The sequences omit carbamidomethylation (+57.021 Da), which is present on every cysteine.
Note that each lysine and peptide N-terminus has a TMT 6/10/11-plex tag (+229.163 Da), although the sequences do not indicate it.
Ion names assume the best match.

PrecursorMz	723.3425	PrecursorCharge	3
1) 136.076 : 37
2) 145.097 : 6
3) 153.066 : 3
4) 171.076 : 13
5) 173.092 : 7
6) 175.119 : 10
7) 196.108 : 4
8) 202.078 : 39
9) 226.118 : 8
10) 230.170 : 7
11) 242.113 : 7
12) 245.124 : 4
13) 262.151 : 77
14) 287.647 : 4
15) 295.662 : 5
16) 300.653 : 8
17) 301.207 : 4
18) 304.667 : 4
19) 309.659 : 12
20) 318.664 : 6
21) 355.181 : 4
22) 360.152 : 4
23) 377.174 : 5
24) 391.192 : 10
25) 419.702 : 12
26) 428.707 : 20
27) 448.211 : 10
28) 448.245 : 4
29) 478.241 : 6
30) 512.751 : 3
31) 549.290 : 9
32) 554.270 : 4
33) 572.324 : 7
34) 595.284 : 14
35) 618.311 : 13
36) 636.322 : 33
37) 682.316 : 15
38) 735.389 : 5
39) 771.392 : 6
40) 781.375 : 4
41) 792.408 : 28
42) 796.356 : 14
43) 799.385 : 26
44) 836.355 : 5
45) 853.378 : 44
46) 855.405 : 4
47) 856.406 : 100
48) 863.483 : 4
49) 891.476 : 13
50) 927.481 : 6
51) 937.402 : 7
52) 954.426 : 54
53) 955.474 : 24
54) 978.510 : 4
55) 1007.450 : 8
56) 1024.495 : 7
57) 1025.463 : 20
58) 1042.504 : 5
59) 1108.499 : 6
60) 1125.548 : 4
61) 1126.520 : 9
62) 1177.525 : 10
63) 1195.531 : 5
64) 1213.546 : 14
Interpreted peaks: 136.076 immonium Y | 145.097 int. TA-CO | 173.092 int. TA | 175.119 y1 | 230.170 whole tag | 301.207 b1 | 448.245 b2 | 549.290 b3 | 572.324 b4-CH4SO | 618.311 b4-H2O | 636.322 b4 | 735.389 b5-CH4SO | 771.392 a5 | 781.375 b5-H2O | 792.408 b6-CH4SO | 796.356 y7 | 799.385 b5 | 836.355 y8-NH3 | 853.378 y8 | 856.406 b6 | 891.476 b7-CH4SO | 927.481 a7 | 937.402 y9-NH3 | 954.426 y9 | 955.474 b7 | 978.510 b8-CH4SO | 1007.450 y10-H2O | 1024.495 b8-H2O | 1025.463 y10 | 1042.504 b8 | 1108.499 y11-H2O | 1125.548 b9-H2O | 1126.520 y11 | 1195.531 y12-H2O | 1213.546 y12
Putative peptide: AM[+15.9949]TSYGVSTATGSSFADNR (prob. 0.99)
Precursor error: +0.1 ppm | Explained intensity: 63% | Source protein: Peptidase M23 (EU348_19870, A0A411DSK9) | Precursor neutral mass: 2167.006 Da

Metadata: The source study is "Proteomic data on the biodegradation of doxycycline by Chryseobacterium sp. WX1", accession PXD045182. Organism of origin: Chryseobacterium sp. P567. Conditions of this sample: strain: WX1; material: cells; time: 24 h; medium: doxycycline degradation medium. The protease here was trypsin. The instrument in this experiment was Orbitrap Exploris 480; ions were fragmented by HCD.